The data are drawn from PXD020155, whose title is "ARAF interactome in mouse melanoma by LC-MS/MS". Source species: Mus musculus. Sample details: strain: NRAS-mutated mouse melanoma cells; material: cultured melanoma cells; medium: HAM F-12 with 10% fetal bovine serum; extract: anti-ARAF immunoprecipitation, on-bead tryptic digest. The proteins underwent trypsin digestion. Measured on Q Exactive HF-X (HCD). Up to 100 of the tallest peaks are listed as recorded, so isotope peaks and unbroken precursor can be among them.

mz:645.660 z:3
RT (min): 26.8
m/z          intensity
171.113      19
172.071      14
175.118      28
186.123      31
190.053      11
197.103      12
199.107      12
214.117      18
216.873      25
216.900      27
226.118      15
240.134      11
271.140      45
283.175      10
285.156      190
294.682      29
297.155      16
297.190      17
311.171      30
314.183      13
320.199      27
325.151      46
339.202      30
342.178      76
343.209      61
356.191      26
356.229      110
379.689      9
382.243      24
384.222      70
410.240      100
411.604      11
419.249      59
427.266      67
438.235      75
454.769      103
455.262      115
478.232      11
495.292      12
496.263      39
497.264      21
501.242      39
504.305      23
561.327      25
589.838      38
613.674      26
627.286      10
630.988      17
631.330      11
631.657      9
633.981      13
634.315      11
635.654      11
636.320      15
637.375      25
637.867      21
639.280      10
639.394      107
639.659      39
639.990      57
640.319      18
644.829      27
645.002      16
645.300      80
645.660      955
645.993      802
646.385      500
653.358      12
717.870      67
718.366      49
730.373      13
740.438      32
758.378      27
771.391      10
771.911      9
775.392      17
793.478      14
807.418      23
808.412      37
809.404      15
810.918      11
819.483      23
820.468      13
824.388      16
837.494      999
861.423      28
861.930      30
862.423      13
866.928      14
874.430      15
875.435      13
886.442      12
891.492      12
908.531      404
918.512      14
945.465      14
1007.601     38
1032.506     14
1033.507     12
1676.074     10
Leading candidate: GRTADGSLQSASSEGSRLR
Estimated confidence: very likely, 90%
Could also be: none found
Molecular formula: C75H131N29O31 | Calculated mass: 1933.9566 Da | Taxon: Mus musculus | Precursor neutral mass: 1933.958 Da | Stretches of unproven order: G1-R2, T3-D5, G6-L8, S10-E14, G15-R17
Fragment assignments: 175.118 is y(1)+ | 294.682 is y(5)++ | 717.870 is y(14)++ | 861.423 is y(17)++ | 501.242 is b(5)+ | 758.378 is b(8)+ | 886.442 is b(9)+ | 824.388 is b(17)++ | 874.430 is y(8)-NH3+ | 1032.506 is y(10)-NH3+ | 197.103 is b(2)-NH3+ | 627.286 is b(7)-H2O+ | 478.232 is b(10)-H2O++ | 639.659 is p-H2O+++ | 639.990 is p-NH3+++ | 645.660 is p+++ | 640.319 is p-NH3+++ isotope | 645.993 is p+++ isotope | 718.366 is y(14)++ isotope | 861.930 is y(17)++ isotope | 875.435 is y(8)-NH3+ isotope | 1033.507 is y(10)-NH3+ isotope
Likely also present: LGNVAPTPAKPAR [z=2] - 171.113 is b(2)+ | 285.156 is b(3)+ | 343.209 is y(3)+ | 384.222 is b(4)+ | 455.262 is b(5)+ | 639.394 is y(6)+ | 653.358 is b(7)+ | 740.438 is y(7)+ | 837.494 is y(8)+ | 908.531 is y(9)+ | 1007.601 is y(10)+